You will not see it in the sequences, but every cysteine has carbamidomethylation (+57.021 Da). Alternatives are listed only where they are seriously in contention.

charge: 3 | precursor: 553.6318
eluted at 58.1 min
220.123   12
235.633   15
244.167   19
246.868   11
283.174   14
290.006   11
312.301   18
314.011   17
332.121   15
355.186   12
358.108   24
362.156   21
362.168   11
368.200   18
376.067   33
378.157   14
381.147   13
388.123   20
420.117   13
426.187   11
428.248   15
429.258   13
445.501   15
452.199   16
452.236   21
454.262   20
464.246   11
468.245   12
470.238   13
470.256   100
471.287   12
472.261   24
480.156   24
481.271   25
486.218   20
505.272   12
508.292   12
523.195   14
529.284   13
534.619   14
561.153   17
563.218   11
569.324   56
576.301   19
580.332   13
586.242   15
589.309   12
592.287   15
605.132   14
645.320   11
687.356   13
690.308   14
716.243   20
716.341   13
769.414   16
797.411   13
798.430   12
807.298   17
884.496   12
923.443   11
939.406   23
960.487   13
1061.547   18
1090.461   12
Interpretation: GINTLVTYDLVPEPK
Chance of being right: 90%
Theoretical neutral mass: 1657.8927 Da | Matched intensity: 25% | Bond coverage: 5 of 14 | Order not shown by the fragments: G1-V6, Y8-L10, P12-E13, P14-K15
Peaks accounted for: 470.256 -> y4; 569.324 -> y5; 481.271 -> b5-H2O; 244.167 -> y2; 1061.547 -> y9; 428.248 -> internal-NTLV; 235.633 -> y4++; 580.332 -> b6-H2O; 960.487 -> y8

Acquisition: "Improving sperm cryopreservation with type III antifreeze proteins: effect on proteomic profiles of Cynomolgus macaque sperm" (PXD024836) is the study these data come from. Experimental condition: organism: Macaca fascicularis; material: sperm. The digesting enzyme was trypsin. Analysis was carried out on timsTOF Pro.